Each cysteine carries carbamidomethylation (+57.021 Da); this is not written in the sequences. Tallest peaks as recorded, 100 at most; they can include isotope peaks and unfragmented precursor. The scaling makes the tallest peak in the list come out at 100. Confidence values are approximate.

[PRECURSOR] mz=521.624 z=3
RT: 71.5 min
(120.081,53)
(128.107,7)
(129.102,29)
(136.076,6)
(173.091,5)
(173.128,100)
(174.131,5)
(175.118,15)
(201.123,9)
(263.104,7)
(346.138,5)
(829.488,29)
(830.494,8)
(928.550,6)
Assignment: TVFDTAVGLENLKR (90%)
PTMs: none
Neutral mass: 1561.850 Da
Order taken from the database: T1-V2, F3-A6, G8-K13
Peak annotations: 120.081 immonium F, 173.091 int. TA, 173.128 a2, 174.131 a2 13C, 175.118 y1, 201.123 b2, 263.104 int. FD, 829.488 y7, 830.494 y7 13C, 928.550 y8

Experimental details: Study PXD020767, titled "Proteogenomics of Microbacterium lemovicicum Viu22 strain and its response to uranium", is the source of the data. The specimen is from Microbacterium sp. LEw-1055. The sample: strain: Viu22. Digestion was done with trypsin. The peptides were measured on Q Exactive HF.